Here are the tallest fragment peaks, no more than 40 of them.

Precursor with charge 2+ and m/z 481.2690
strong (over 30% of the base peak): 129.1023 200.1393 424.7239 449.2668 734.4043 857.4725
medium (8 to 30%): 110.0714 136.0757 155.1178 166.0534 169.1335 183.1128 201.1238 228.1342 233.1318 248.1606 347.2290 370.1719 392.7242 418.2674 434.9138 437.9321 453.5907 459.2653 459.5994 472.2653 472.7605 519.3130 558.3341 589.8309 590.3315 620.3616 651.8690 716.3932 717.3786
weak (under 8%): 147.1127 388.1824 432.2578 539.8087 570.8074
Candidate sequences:
  NLNTTAVTK, probability 0.99
PTMs: none; Chemical formula: C40H72N12O15; Calculated monoisotopic mass: 960.5240 Da; Error: -0.6 ppm; Bonds covered: 7 of 8; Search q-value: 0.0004; Organism: Homo sapiens; Measured neutral mass: 960.523 Da; Order taken from the database: N1-L2
Peak labels: 129.10 -> y1-H2O | 147.11 -> y1 | 200.14 -> a2 | 201.12 -> y4-NH3++ | 228.13 -> b2 | 248.16 -> y2 | 347.23 -> y3 | 388.18 -> int(NTTA) | 418.27 -> y4 | 472.27 -> parent-H2O++ | 472.76 -> parent-NH3++ | 519.31 -> y5 | 620.36 -> y6 | 716.39 -> y7-H2O | 717.38 -> y7-NH3 | 734.40 -> y7

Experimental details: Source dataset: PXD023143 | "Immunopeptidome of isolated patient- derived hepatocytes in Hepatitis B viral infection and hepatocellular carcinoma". Source organism: Homo sapiens. The sample: extract: HLA-I bound peptides (immunoprecipitation). The peptides were measured without protease digestion. Instrument and fragmentation method: Orbitrap Fusion Lumos, HCD.